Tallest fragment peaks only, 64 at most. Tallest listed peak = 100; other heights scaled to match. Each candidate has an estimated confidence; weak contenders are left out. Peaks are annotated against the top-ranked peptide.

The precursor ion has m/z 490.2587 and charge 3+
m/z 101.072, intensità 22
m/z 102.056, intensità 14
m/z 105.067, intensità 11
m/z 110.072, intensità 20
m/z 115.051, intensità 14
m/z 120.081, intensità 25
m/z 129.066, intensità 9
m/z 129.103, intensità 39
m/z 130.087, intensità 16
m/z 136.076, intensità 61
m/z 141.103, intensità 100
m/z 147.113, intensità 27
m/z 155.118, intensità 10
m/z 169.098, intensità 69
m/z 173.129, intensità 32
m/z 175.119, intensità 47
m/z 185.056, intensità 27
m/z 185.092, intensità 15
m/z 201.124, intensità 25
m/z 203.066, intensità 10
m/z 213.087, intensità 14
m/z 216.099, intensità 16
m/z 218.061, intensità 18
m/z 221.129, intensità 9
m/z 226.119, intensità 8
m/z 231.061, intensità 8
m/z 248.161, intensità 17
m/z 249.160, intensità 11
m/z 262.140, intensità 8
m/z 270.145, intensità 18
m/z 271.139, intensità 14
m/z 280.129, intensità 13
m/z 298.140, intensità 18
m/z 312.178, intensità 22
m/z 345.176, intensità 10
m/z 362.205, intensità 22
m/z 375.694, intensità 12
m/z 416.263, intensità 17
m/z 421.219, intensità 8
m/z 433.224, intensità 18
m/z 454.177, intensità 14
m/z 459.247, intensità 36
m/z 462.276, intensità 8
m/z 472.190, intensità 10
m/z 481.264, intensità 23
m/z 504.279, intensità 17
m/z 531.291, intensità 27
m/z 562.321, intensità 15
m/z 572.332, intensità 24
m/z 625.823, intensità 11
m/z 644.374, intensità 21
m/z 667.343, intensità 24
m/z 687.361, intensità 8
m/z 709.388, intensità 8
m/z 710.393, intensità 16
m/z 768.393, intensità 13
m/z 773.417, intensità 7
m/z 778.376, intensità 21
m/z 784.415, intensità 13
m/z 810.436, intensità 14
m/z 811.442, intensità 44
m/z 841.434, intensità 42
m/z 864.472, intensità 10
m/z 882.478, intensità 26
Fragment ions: [(175.119, "y1"), (841.434, "y7"), (459.247, "y3"), (173.129, "a2"), (120.081, "imm. F"), (201.124, "b2"), (572.332, "y4"), (101.072, "imm. Q"), (312.178, "y2"), (110.072, "imm. H"), (784.415, "y6"), (625.823, "y10-18^2"), (687.361, "y5"), (421.219, "y7^2")]
Match: LSQGK[GG]GPDIFHR
Reliability: almost certain
Bond coverage: 8 of 11; Species: Homo sapiens; Residues whose order the peaks leave open: L1-S2, Q3-K5

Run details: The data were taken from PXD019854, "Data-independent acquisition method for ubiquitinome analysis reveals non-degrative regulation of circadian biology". Species sampled: Homo sapiens. Lysis in SDC buffer, reduction/alkylation, trypsin/LysC digestion; basic reversed-phase fractionation into 96 fractions concatenated into pools; K-ε-GG antibody diGly enrichment; nanoLC (50 cm C18) on Q Exactive HF-X, DDA Top12 HCD for library. Conditions of this sample: strain: U2OS; material: cells; treatment: MG132 (proteasome inhibitor); dose: 10 µM; time: 4 h; medium: DMEM with 10% fetal bovine serum; extract: diGly (K-ε-GG) antibody enrichment; fraction: pool P2. Peptides were produced with trypsin as the protease. Fragmentation was carried out by HCD.